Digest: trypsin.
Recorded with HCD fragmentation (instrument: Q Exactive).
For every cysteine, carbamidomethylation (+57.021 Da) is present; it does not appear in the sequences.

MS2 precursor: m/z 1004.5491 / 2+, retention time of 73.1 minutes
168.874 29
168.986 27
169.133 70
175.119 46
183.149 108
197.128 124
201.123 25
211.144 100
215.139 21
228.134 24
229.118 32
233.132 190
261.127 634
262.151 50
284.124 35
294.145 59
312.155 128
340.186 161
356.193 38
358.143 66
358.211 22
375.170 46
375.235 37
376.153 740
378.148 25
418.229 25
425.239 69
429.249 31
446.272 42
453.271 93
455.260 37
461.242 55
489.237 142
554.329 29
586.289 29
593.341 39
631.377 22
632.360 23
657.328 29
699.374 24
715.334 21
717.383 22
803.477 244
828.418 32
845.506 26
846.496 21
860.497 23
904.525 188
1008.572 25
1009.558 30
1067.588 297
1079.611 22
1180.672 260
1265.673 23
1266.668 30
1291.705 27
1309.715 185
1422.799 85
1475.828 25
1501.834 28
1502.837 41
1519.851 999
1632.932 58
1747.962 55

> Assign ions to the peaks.
175.119 y1; 262.151 y2; 375.235 y3; 446.272 y4; 593.341 y5; 803.477 y7; 904.525 y8; 1067.588 y9; 1180.672 y10; 1309.715 y11; 1422.799 y12; 1519.851 y13; 1632.932 y14; 1747.962 y15; 261.127 b2; 376.153 b3; 489.237 b4; 586.289 b5; 699.374 b6; 828.418 b7; 358.211 y3-NH3; 429.249 y4-NH3; 1291.705 y11-H2O; 1501.834 y13-H2O; 1502.837 y13-NH3; 197.128 b2-CH4SO; 312.155 b3-CH4SO; 358.143 b3-H2O; 425.239 b4-CH4SO; 233.132 a2; 461.242 a4; 183.149 int(LP-CO); 201.123 int(IS); 211.144 int(LP); 229.118 int(LN(+0.98)); 340.186 int(PLE); 453.271 int(LPLE); 717.383 int(PLELYT)

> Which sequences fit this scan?
M(+15.99)LN(+0.98)LPLELYTPIFAISR
Match confidence: 0.99

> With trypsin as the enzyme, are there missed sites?
Zero missed sites.

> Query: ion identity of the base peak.
m/z 1519.851, ion y13, the last 13 residues (PLELYTPIFAISR), charge 1+.